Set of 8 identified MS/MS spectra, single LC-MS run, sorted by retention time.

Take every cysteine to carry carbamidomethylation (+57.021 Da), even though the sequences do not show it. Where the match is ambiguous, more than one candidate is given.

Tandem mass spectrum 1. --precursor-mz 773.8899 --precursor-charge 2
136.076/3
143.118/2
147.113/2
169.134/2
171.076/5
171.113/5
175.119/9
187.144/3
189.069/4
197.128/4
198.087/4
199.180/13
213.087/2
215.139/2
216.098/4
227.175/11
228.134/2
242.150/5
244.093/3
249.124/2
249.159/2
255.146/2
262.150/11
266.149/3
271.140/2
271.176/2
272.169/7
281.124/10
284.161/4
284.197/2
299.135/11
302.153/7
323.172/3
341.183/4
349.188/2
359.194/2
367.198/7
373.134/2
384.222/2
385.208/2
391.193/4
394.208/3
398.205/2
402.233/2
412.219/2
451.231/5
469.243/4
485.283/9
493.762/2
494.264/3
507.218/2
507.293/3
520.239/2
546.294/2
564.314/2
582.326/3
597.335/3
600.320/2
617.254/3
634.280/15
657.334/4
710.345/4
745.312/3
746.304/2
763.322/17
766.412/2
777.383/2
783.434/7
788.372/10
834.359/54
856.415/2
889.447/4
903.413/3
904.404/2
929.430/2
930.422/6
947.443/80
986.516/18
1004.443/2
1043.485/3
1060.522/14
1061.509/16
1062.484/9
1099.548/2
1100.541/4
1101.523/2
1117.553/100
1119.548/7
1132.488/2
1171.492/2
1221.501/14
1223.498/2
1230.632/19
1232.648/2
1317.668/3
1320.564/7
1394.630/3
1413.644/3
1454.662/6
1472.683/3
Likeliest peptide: GASTLGILAENEESR
How sure: firm, 99%
Mass error: +1.2 ppm | Bonds covered: 12 of 14 | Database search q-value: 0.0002 | Precursor neutral mass: 1545.765 Da
Peak identities: 175.119 y_1 +R; 262.150 y_2 +S; 391.193 y_3 +E; 520.239 y_4 +E; 634.280 y_5 +N; 763.322 y_6 +E; 834.359 y_7 +A; 947.443 y_8 +L; 1060.522 y_9 +I; 1117.553 y_10 +G; 1230.632 y_11 +L; 216.098 b_3 +GAS; 617.254 y_5-NH3; 745.312 y_6-H2O; 929.430 y_8-H2O; 930.422 y_8-NH3; 657.334 y_12-H2O++; 198.087 b_3-H2O; 299.135 b_4-H2O; 412.219 b_5-H2O; 469.243 b_6-H2O; 582.326 b_7-H2O; 143.118 int LG-CO; 171.113 int LG; 187.144 int TL-CO; 197.128 int TL-H2O; 199.180 int IL-CO; 215.139 int TL; 227.175 int IL; 244.093 int EN; 284.197 int LGI; 359.194 int STLG; 373.134 int ENE

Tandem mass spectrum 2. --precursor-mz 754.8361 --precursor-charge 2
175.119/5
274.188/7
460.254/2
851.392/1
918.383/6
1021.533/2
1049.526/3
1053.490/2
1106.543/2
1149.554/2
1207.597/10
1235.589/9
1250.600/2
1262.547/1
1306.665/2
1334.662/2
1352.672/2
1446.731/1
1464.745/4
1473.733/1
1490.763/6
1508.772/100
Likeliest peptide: VFTGWPGEDSEER
How sure: good, 90%
Mass error: -0.2 ppm | Bonds covered: 3 of 12 | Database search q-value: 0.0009 | Protein: Mitochondrial fission process protein 1 (g.8197, A0A1B6EQY9) | Precursor neutral mass: 1507.658 Da
Peak identities: 175.119 y_1 +R; 918.383 y_8; 1262.547 y_11 +TGW

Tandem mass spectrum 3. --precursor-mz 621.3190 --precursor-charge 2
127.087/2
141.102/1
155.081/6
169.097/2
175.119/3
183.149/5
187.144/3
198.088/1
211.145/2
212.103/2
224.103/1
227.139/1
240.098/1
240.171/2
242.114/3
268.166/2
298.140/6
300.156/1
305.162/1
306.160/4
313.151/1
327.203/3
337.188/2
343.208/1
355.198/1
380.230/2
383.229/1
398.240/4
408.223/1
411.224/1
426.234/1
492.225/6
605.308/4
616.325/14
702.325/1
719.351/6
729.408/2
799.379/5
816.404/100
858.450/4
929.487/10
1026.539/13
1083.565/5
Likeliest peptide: ASGPLPNLGEMR
How sure: firm, 99%
Mass error: +0.0 ppm | Bonds covered: 9 of 11 | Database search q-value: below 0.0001 | Precursor neutral mass: 1240.623 Da
Peak identities: 175.119 y_1 +R; 306.160 y_2 +M; 492.225 y_4 +GE; 605.308 y_5 +L; 719.351 y_6 +N; 816.404 y_7 +P; 929.487 y_8 +L; 1026.539 y_9 +P; 1083.565 y_10 +G; 313.151 b_4; 426.234 b_5 +L; 702.325 y_6-NH3; 799.379 y_7-NH3; 198.088 b_3-H2O; 408.223 b_5-H2O; 398.240 a_5; 127.087 int GP-CO; 155.081 int GP; 183.149 int PL-CO; 211.145 int PL; 212.103 int PN; 224.103 int SGP-H2O; 242.114 int SGP; 268.166 int GPL; 300.156 int LGE; 355.198 int SGPL
Probable co-eluting peptide: TLPAEIPAAAMR, charge 2, m/z 620.84; its peaks: 383.229 b_4; 616.325 y_6; 729.408 y_7; 858.450 y_8

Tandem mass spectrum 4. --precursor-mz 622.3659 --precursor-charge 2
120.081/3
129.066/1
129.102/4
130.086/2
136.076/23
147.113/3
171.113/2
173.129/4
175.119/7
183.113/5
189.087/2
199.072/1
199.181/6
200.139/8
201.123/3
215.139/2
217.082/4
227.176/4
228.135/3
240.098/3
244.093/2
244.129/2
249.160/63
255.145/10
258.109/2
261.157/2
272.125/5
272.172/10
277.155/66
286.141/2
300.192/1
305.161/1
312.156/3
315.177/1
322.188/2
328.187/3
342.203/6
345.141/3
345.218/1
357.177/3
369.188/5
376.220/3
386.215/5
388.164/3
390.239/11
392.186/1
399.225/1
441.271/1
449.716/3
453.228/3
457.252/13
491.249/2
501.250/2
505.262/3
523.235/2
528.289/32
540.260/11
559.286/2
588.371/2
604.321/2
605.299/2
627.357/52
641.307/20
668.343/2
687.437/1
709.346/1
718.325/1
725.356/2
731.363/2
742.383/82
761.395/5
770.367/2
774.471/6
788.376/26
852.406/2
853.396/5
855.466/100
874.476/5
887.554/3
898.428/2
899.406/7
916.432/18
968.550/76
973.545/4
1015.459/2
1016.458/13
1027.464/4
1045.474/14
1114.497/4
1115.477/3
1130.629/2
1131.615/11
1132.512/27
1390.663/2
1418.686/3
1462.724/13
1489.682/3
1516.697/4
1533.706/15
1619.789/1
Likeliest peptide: LGGELSVLVAGTK
How sure: good, 90%
Mass error: -0.9 ppm | Bonds covered: 8 of 12 | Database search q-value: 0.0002 | Protein: Electron transfer flavoprotein subunit alpha (g.34394, A0A1B6F2A1) | Precursor neutral mass: 1242.717 Da
Peak identities: 147.113 y_1 +K; 376.220 y_4 +AGT; 588.371 y_6 +LV; 687.437 y_7 +V; 774.471 y_8 +S; 887.554 y_9 +L; 171.113 b_2 +LG; 228.135 b_3 +G; 357.177 b_4 +E; 129.102 y_1-H2O; 130.086 y_1-NH3; 200.139 a_3
Probable co-eluting peptide: IYILDVAANPR, charge 2, m/z 622.85; its peaks: 175.119 y_1; 272.172 y_2; 277.155 b_2; 386.215 y_3; 390.239 b_3; 457.252 y_4; 528.289 y_5; 627.357 y_6; 742.383 y_7; 855.466 y_8; 968.550 y_9; 1131.615 y_10

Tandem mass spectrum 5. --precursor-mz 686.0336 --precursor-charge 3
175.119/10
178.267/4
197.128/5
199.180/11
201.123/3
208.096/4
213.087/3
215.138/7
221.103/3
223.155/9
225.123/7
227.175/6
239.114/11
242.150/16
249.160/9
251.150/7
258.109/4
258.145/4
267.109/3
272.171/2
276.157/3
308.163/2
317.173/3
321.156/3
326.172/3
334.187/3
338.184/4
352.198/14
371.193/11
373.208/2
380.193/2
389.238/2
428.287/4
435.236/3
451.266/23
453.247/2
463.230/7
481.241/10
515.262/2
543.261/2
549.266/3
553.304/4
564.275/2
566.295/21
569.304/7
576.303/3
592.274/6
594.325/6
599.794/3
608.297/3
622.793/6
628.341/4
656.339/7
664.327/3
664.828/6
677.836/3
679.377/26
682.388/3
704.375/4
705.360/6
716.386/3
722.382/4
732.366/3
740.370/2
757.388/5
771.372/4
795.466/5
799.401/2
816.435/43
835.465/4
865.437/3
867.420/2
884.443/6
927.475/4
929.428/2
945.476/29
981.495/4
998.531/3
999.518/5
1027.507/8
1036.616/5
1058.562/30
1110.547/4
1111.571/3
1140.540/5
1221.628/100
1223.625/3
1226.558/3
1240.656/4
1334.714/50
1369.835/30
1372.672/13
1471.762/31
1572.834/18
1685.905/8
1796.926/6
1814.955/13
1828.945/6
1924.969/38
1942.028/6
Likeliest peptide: LQEITHIYLEHLDIYR
How sure: firm, 99%
Mass error: +0.0 ppm | Bonds covered: 13 of 15 | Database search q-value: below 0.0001 | Protein: Dynein axonemal assembly factor 1 homolog (g.15774, A0A1B6GX32) | Precursor neutral mass: 2055.079 Da
Peak identities: 175.119 y_1 +R; 338.184 y_2 +Y; 451.266 y_3 +I; 566.295 y_4 +D; 679.377 y_5 +L; 816.435 y_6 +H; 945.476 y_7 +E; 1058.562 y_8 +L; 1221.628 y_9 +Y; 1334.714 y_10 +I; 1471.762 y_11 +H; 1685.905 y_13 +IT; 1814.955 y_14 +E; 242.150 b_2 +LQ; 371.193 b_3 +E; 722.382 b_6 +ITH; 835.465 b_7 +I; 998.531 b_8 +Y; 1240.656 b_10 +LE; 321.156 y_2-NH3; 549.266 y_4-NH3; 799.401 y_6-NH3; 927.475 y_7-H2O; 1796.926 y_14-H2O; 225.123 b_2-NH3; 704.375 b_6-H2O; 705.360 b_6-NH3; 981.495 b_8-NH3; 1223.625 b_10-NH3; 197.128 int IT-H2O; 215.138 int IT; 221.103 int TH-H2O; 223.155 int HI-CO; 239.114 int TH; 251.150 int HI; 258.109 int QE; 267.109 int EH; 334.187 int ITH-H2O; 352.198 int ITH; 380.193 int LEH; 481.241 int EITH; 515.262 int THIY

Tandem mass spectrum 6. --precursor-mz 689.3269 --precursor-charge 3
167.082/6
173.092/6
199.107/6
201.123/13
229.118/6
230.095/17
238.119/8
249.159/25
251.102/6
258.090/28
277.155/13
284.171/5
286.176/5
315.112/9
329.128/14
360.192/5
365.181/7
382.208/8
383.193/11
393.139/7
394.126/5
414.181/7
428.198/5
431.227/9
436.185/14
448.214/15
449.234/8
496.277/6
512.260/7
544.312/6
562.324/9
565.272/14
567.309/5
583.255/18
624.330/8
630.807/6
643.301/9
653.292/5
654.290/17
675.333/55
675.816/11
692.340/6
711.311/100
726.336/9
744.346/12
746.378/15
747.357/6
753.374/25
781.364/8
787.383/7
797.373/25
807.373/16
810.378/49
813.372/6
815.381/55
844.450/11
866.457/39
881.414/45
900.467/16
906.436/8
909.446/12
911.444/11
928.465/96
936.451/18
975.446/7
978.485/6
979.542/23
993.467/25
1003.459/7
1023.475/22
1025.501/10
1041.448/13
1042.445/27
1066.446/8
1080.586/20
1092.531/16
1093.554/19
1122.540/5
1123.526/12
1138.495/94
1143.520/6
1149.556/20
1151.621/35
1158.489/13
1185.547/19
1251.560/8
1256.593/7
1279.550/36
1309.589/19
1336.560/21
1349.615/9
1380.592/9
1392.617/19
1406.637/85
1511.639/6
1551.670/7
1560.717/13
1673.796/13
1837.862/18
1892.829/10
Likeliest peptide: LNFHMTALPCAVGAFCEK
How sure: firm, 99%
Mass error: +0.2 ppm | Bonds covered: 12 of 17 | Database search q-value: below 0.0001 | Precursor neutral mass: 2064.959 Da
Peak identities: 436.185 y_3 +CEK; 583.255 y_4 +F; 654.290 y_5 +A; 711.311 y_6 +G; 810.378 y_7 +V; 881.414 y_8 +A; 1041.448 y_9 +C; 1138.495 y_10 +P; 512.260 b_4; 643.301 b_5 +M; 744.346 b_6 +T; 815.381 b_7 +A; 928.465 b_8 +L; 1185.547 b_10 +PC; 1256.593 b_11 +A; 653.292 y_12-NH3++; 1406.637 y_13-NH3; 726.336 b_6-H2O; 797.373 b_7-H2O; 911.444 b_8-NH3; 807.373 b_15-NH3++; 173.092 int TA; 230.095 int PC-CO; 258.090 int PC; 286.176 int TAL; 329.128 int PCA; 428.198 int PCAV
Probable co-eluting peptide: NDYIWDHVNYAGAVTGDR, charge 3, m/z 689.32; its peaks: 393.139 b_3; 448.214 y_4; 746.378 y_8; 1560.717 y_14; 1673.796 y_15

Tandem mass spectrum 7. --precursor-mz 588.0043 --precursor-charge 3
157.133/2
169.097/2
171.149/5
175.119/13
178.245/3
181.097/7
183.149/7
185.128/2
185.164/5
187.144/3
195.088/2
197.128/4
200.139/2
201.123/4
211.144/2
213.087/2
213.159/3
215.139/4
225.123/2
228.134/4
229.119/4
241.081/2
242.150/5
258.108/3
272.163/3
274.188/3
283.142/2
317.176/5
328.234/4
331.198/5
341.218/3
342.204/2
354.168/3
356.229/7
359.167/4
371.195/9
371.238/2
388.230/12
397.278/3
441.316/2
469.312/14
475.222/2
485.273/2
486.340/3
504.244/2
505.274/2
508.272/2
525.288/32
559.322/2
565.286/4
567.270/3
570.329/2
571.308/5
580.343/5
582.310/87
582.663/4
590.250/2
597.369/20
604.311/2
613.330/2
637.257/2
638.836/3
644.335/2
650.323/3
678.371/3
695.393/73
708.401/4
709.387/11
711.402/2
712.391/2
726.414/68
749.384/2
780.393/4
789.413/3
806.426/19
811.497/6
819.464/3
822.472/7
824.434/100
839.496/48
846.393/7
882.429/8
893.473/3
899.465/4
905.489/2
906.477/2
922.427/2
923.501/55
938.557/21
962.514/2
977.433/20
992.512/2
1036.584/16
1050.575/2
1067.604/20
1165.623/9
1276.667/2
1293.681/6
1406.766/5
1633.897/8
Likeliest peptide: KGGILQELVELGHNVR
How sure: firm, 99%
Mass error: +0.8 ppm | Bonds covered: 13 of 15 | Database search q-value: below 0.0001 | Protein: Arginase (g.10893, A0A1B6FU74) | Precursor neutral mass: 1760.991 Da
Peak identities: 175.119 y_1 +R; 274.188 y_2 +V; 388.230 y_3 +N; 525.288 y_4 +H; 582.310 y_5 +G; 695.393 y_6 +L; 824.434 y_7 +E; 923.501 y_8 +V; 1036.584 y_9 +L; 1165.623 y_10 +E; 1293.681 y_11 +Q; 1406.766 y_12 +L; 1633.897 y_15 +GGI; 356.229 b_4; 469.312 b_5 +L; 597.369 b_6 +Q; 726.414 b_7 +E; 839.496 b_8 +L; 938.557 b_9 +V; 1067.604 b_10 +E; 565.286 y_5-NH3; 283.142 y_5-NH3++; 678.371 y_6-NH3; 806.426 y_7-H2O; 905.489 y_8-H2O; 906.477 y_8-NH3; 1276.667 y_11-NH3; 638.836 y_11-NH3++; 169.097 b_2-NH3; 580.343 b_6-NH3; 708.401 b_7-H2O; 709.387 b_7-NH3; 822.472 b_8-NH3; 1050.575 b_10-NH3; 328.234 a_4; 441.316 a_5; 811.497 a_8; 185.164 int LV-CO; 195.088 int GH; 201.123 int VE-CO; 213.159 int LV; 228.134 int GGI; 229.119 int VE; 242.150 int LQ; 258.108 int QE; 341.218 int GGIL; 342.204 int ELV

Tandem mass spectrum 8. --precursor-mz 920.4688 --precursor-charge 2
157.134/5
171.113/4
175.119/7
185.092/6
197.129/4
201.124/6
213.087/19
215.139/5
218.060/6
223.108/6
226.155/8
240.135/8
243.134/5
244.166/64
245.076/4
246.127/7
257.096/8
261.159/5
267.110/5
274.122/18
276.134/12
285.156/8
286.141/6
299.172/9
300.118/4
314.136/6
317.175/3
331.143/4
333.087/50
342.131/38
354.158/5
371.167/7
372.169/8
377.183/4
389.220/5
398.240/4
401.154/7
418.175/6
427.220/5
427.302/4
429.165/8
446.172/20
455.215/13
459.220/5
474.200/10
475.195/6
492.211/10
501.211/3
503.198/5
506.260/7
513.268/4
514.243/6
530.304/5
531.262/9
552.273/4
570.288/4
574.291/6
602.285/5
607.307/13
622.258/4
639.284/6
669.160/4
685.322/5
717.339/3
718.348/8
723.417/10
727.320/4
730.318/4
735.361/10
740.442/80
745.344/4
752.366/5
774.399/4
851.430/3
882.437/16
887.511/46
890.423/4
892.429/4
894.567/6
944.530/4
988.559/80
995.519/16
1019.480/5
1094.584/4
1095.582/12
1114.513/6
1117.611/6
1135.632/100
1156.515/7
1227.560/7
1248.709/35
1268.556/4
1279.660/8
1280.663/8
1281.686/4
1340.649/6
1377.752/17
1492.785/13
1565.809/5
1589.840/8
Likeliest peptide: YSPDELFTFPLGQGIR
How sure: firm, 99%
Mass error: +1.5 ppm | Bonds covered: 10 of 15 | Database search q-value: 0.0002 | Protein: J domain-containing protein (g.23900, A0A1B6F5N3) | Precursor neutral mass: 1838.923 Da
Peak identities: 175.119 y_1 +R; 530.304 y_5; 740.442 y_7 +PL; 887.511 y_8 +F; 988.559 y_9 +T; 1135.632 y_10 +F; 1248.709 y_11 +L; 1377.752 y_12 +E; 1492.785 y_13 +D; 1589.840 y_14 +P; 723.417 y_7-NH3; 1117.611 y_10-H2O; 223.108 a_2; 299.172 int LGQ; 300.118 int SPD; 342.131 int PDE; 429.165 int SPDE; 455.215 int PDEL; 602.285 int PDELF
Probable co-eluting peptide: LCGDLGQVLFQTFDPK, charge 2, m/z 919.46; its peaks: 244.166 y_2; 274.122 b_2; 331.143 b_3; 446.172 b_4; 506.260 y_4; 607.307 y_5; 882.437 y_7; 995.519 y_8; 1094.584 y_9

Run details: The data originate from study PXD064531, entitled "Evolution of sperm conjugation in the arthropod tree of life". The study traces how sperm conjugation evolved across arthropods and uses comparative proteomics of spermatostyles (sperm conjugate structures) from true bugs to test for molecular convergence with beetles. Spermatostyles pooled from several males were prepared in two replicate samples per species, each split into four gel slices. Proteolytic enzyme: trypsin. The experiment used Orbitrap Fusion Lumos as its mass spectrometer.